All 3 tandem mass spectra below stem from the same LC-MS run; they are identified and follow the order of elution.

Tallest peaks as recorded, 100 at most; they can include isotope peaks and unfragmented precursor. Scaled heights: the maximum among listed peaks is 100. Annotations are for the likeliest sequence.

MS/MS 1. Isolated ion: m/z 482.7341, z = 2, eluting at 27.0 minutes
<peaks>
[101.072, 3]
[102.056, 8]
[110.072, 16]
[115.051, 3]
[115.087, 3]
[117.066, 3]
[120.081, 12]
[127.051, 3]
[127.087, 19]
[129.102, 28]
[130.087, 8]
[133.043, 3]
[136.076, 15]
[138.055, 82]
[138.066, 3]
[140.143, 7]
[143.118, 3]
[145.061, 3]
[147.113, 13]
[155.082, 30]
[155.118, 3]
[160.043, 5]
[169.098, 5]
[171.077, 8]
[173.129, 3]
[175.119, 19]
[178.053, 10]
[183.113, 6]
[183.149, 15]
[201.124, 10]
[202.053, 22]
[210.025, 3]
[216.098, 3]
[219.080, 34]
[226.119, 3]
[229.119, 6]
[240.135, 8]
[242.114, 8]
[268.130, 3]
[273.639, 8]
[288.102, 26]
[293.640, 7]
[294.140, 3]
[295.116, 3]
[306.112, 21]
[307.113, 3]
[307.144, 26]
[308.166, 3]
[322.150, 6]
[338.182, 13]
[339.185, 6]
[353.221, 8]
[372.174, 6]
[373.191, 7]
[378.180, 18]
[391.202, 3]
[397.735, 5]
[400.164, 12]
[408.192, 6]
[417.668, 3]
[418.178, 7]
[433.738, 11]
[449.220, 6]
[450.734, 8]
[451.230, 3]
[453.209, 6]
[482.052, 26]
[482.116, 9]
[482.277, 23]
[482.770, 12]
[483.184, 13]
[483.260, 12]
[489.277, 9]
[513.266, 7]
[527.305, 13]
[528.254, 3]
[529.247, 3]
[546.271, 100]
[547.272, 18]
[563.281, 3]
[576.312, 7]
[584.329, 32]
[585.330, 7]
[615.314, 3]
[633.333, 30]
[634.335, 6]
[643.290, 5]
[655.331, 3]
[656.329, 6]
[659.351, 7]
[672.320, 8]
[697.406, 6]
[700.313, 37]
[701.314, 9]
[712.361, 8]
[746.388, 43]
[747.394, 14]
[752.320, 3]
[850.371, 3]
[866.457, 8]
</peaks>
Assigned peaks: 147.113 is y1 +K | 307.144 is y2 +C(cam) | 378.180 is y3 +A | 449.220 is y4 +A | 546.271 is y5 +P | 273.639 is y5^2+ | 659.351 is y6 +L | 746.388 is y7 +S | 219.080 is b2 +AM(ox) | 306.112 is b3 +S | 129.102 is y1-H2O | 130.087 is y1-NH3 | 529.247 is y5-NH3 | 155.082 is b2-CH4SO | 242.114 is b3-CH4SO | 288.102 is b3-H2O | 450.734 is precursor-CH4SO^2+ | 240.135 is PAA internal | 353.221 is LPAA internal | 400.164 is PAAC(cam) internal | 133.043 is imm. C(cam) | 307.113 is b3 isotope | 547.272 is y5 isotope | 747.394 is y7 isotope
Peptide call: AM(ox)SLPAAC(cam)K
Chance of being right: 0.99
Modifications: oxidation on M2 and carbamidomethylation on C8; Molecular formula: C39H69N11O13S2; Bond coverage: 7 of 8; From protein: Putative plant lipid transfer protein/Par allergen (RchiOBHm_Chr7g0226231, A0A2P6PEB6)

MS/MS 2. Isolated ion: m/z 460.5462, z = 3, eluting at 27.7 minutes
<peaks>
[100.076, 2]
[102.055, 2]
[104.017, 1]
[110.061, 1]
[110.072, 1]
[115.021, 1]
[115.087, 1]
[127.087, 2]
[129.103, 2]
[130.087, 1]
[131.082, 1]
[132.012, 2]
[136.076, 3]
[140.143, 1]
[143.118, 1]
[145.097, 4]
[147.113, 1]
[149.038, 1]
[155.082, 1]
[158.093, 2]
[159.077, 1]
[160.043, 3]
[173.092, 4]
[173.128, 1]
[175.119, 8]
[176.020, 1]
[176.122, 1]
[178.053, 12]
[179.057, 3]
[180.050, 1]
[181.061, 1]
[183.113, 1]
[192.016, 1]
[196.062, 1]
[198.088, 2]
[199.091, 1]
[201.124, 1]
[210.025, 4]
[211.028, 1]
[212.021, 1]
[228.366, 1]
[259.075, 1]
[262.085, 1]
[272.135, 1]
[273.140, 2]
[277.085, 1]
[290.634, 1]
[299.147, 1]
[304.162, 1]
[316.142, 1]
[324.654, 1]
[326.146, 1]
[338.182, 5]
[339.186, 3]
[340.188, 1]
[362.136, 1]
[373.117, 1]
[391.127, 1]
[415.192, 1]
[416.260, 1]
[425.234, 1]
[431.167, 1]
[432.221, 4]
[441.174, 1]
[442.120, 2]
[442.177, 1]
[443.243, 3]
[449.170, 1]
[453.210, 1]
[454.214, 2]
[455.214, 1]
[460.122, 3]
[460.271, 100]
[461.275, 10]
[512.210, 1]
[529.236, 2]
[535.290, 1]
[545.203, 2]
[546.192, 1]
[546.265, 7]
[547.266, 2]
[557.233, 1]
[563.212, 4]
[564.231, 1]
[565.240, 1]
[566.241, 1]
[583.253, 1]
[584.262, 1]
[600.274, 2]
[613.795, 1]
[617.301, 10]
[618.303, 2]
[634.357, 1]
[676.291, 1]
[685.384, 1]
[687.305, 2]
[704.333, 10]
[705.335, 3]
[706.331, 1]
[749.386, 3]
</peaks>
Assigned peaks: 175.119 is y1 +R | 304.162 is y2 +E | 432.221 is y3 +Q | 546.265 is y4 +N | 617.301 is y5 +A | 704.333 is y6 +S | 173.092 is b2 +AT | 449.170 is b4 +EM(ox) | 563.212 is b5 +N | 158.093 is y1-NH3 | 415.192 is y3-NH3 | 529.236 is y4-NH3 | 600.274 is y5-NH3 | 687.305 is y6-NH3 | 155.082 is b2-H2O | 545.203 is b5-H2O | 546.192 is b5-NH3 | 145.097 is a2 | 131.082 is SA-CO internal | 159.077 is SA internal | 173.128 is LS-CO internal | 183.113 is LS-H2O internal | 201.124 is LS internal | 259.075 is EM(ox)-H2O internal | 262.085 is M(ox)N internal | 277.085 is EM(ox) internal | 373.117 is EM(ox)N-H2O internal | 391.127 is EM(ox)N internal | 102.055 is imm. E | 176.122 is y1 isotope | 547.266 is y4 isotope | 618.303 is y5 isotope | 705.335 is y6 isotope
Peptide call: ATEM(ox)NLSANQER
Chance of being right: 0.99
Modifications: oxidation on M4; Molecular formula: C53H90N18O23S; Bond coverage: 9 of 11; From protein: Putative alpha-mannosidase (RchiOBHm_Chr2g0176471, A0A2P6S6P1)

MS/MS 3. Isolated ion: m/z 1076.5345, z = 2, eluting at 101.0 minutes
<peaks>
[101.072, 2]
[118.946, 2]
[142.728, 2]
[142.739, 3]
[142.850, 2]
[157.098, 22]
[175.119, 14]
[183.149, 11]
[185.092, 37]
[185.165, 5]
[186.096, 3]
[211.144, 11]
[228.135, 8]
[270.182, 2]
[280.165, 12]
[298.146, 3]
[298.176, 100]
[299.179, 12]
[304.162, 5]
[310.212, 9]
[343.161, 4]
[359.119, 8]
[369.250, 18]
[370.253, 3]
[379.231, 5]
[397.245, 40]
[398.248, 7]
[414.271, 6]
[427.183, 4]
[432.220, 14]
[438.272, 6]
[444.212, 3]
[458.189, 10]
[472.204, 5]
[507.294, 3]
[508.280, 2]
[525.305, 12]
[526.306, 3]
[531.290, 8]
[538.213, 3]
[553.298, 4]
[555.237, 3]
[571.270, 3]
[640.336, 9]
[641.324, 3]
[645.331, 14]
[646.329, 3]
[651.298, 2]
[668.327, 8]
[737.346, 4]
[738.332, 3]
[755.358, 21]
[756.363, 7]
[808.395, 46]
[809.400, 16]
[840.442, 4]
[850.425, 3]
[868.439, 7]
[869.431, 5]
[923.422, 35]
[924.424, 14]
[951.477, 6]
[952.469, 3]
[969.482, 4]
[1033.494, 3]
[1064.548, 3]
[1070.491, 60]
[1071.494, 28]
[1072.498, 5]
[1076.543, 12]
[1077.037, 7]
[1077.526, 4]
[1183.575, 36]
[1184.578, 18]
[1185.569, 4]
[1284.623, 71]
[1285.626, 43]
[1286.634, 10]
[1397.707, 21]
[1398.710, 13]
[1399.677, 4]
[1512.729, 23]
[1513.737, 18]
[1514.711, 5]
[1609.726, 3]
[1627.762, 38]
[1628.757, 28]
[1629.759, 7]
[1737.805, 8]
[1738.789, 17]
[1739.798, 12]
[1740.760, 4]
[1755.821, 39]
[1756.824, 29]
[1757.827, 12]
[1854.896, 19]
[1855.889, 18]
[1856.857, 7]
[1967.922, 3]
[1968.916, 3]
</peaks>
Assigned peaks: 175.119 is y1 +R | 304.162 is y2 +E | 432.220 is y3 +Q | 531.290 is y4 +V | 645.331 is y5 +N | 808.395 is y6 +Y | 923.422 is y7 +D | 1070.491 is y8 +F | 1183.575 is y9 +L | 1284.623 is y10 +T | 1397.707 is y11 +I | 1512.729 is y12 +D | 1627.762 is y13 +D | 1755.821 is y14 +Q | 1854.896 is y15 +V | 185.092 is b2 +SP | 298.176 is b3 +I | 397.245 is b4 +V | 525.305 is b5 +Q | 640.336 is b6 +D | 755.358 is b7 +D | 868.439 is b8 +I | 969.482 is b9 +T | 1737.805 is y14-H2O | 1738.789 is y14-NH3 | 280.165 is b3-H2O | 379.231 is b4-H2O | 507.294 is b5-H2O | 508.280 is b5-NH3 | 737.346 is b7-H2O | 738.332 is b7-NH3 | 850.425 is b8-H2O | 951.477 is b9-H2O | 157.098 is a2 | 270.182 is a3 | 369.250 is a4 | 840.442 is a8 | 183.149 is PI-CO internal | 211.144 is PI internal | 228.135 is VQ internal | 310.212 is PIV internal | 343.161 is VQD internal | 359.119 is QDD internal | 438.272 is PIVQ internal | 458.189 is VQDD internal | 472.204 is QDDI internal | 553.298 is PIVQD internal | 668.327 is PIVQDD internal | 101.072 is imm. Q | 186.096 is b2 isotope | 299.179 is b3 isotope | 370.253 is a4 isotope | 398.248 is b4 isotope | 526.306 is b5 isotope | 646.329 is y5 isotope | 756.363 is b7 isotope | 809.400 is y6 isotope | 924.424 is y7 isotope | 1071.494 is y8 isotope | 1072.498 is y8 2nd isotope | 1184.578 is y9 isotope | 1285.626 is y10 isotope | 1286.634 is y10 2nd isotope | 1398.710 is y11 isotope | 1513.737 is y12 isotope | 1628.757 is y13 isotope | 1629.759 is y13 2nd isotope | 1739.798 is y14-NH3 isotope | 1756.824 is y14 isotope | 1757.827 is y14 2nd isotope | 1855.889 is y15 isotope
Peptide call: SPIVQDDITLFDYNVQER
Chance of being right: 0.99
Modifications: none; Molecular formula: C95H146N24O33; Bond coverage: 16 of 17; From protein: alpha-mannosidase (RchiOBHm_Chr2g0176481, A0A2P6S6P6)

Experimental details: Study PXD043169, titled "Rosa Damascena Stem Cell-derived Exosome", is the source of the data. Species: Rosa x damascena. Sample details: material: stem cell-derived exosome; extract: SDS-PAGE in-gel tryptic digest. The proteins had been digested by trypsin. Mass spectrometer used: Q Exactive.